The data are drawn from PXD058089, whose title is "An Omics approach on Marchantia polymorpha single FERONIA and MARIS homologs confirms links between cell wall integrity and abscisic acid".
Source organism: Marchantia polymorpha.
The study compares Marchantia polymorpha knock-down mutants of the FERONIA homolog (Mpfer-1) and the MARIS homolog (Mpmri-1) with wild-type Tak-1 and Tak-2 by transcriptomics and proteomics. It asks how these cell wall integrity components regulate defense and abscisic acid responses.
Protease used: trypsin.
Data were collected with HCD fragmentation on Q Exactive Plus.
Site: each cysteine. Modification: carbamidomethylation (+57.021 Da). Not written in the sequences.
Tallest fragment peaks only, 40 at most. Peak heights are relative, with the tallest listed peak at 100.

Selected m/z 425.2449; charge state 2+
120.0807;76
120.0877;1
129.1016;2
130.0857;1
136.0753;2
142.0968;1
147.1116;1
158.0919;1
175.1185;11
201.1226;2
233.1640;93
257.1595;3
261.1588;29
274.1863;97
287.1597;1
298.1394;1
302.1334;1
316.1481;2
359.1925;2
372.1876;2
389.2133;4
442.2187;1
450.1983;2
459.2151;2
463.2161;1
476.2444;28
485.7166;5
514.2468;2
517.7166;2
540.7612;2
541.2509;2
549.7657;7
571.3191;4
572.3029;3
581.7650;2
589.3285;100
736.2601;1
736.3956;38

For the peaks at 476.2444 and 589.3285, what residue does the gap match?
Gap 113.0841: leucine or isoleucine (L/I), residue mass 113.0841.

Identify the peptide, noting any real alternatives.
1) LFLSDVR (0.99)

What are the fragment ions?
175.1185 y1, 274.1863 y2, 389.2133 y3, 476.2444 y4, 589.3285 y5, 736.3956 y6, 261.1588 b2, 158.0919 y1-NH3, 257.1595 y2-NH3, 372.1876 y3-NH3, 459.2151 y4-NH3, 571.3191 y5-H2O, 572.3029 y5-NH3, 233.1640 a2, 201.1226 internal LS, 298.1394 internal LSD-H2O, 302.1334 internal SDV, 316.1481 internal LSD, 463.2161 internal FLSD, 120.0807 imm F

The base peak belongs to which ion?
The ion y5 accounts for m/z 589.3285: the last 5 residues (LSDVR), charge 1+.

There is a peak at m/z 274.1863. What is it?
The ion y2 gives the peak at m/z 274.1863; it corresponds to the last 2 residues (VR), charge 1+.

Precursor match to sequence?
The theoretical value, m/z 425.2451, yields a relative error of -0.4 ppm.